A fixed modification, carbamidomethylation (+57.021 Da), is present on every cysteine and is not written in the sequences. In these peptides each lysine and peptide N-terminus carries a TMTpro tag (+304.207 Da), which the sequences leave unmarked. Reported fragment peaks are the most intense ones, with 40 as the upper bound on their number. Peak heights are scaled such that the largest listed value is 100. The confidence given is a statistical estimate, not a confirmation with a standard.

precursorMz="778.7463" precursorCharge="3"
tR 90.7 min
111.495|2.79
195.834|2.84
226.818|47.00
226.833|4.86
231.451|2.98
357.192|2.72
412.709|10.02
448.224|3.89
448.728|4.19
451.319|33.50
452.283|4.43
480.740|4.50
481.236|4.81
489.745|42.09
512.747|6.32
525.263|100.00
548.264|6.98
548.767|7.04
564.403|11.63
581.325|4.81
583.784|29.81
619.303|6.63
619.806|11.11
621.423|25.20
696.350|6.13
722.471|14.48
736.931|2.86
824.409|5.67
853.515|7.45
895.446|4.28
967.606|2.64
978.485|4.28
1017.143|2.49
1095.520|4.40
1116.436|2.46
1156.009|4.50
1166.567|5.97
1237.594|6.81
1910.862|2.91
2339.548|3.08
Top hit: FEDQAT[Formyl]AAAMLMTGIK
Reliability: 0.85
Modified residues: formylation on T6; Elemental formula: C90[13C]14H170N20[15N]4O31S2; Error: -3.7 ppm; Matched intensity: 29%; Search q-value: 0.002
Fragment annotation:
451.32 → y1
564.40 → y2
621.42 → y3
722.47 → y4
853.52 → y5
452.28 → b1
581.33 → b2
696.35 → b3
824.41 → b4
895.45 → b5
1095.52 → b7
1166.57 → b8
1237.59 → b9

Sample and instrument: Protein digestion was performed with trypsin. Recorded on Orbitrap Fusion Lumos.